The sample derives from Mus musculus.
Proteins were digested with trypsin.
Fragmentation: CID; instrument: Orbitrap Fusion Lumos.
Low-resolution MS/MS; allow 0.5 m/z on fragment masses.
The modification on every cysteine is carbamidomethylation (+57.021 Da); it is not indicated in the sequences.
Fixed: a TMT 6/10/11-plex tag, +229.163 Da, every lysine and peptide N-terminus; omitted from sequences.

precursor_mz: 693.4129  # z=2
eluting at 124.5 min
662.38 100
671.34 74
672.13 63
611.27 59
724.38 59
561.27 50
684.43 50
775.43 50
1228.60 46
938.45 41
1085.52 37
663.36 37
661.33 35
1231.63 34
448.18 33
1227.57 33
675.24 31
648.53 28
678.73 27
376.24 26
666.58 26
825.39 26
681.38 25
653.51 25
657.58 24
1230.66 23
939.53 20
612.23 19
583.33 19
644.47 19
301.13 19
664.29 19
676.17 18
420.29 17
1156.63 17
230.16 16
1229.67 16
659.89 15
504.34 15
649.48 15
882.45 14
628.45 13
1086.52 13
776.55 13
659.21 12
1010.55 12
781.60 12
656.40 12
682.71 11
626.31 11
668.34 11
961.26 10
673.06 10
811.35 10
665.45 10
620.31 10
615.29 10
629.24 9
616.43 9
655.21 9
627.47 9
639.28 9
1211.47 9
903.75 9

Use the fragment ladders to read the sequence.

Neutral precursor mass: 1384.811 Da, from m/z 693.4129 at charge 2+.

y ladder as read from the C-terminus, with water plus a proton (19.018) as the base:
y1 376.24: +357.22 = K(+229.16)
y(n) 504.34: +128.10 = a gap that could be Q, or A + G
y(n) 561.27: +56.93 = G
y(n) 662.38: +101.11 = T
y(n) 775.43: +113.05 = L/I
y(n) 938.45: +163.02 = Y
y(n) 1085.52: +147.07 = F
Spacing between the final y ion and MH+: 300.30 = A with the terminal +229.16

The b series goes from the N-terminus, and its starting value is a proton (1.007):
b1 301.13: +300.12 = A with the terminal +229.16
b2 448.18: +147.05 = F
b3 611.27: +163.09 = Y
b4 724.38: +113.11 = L/I
b5 825.39: +101.01 = T
b6 882.45: +57.06 = G
b(n) 1010.55: +128.10 = a gap that could be Q, or A + G
Last b ion to whole peptide (MH+, less water): 357.26 = K(+229.16)

The steps fix AFYLTG[128.10]K, where a mass stands for residues that they leave open. I and L are not distinguished.

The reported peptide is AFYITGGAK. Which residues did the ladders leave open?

128.10 = GA (calculated 128.059)
Total: 1384.812 Da calculated, 1384.811 Da from the precursor.

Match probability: 99%
Matched peaks: y1 = 376.24, y3 = 504.34, y4 = 561.27, y5 = 662.38, y6 = 775.43, y7 = 938.45, y8 = 1085.52, b1 = 301.13, b2 = 448.18, b3 = 611.27, b4 = 724.38, b5 = 825.39, b6 = 882.45, b8 = 1010.55, a2 = 420.29, a3 = 583.33, precursor-H2O 2+ = 684.43, b3 iso1 = 612.23, y5 iso1 = 663.36, y6 iso1 = 776.55, y8 iso1 = 1086.52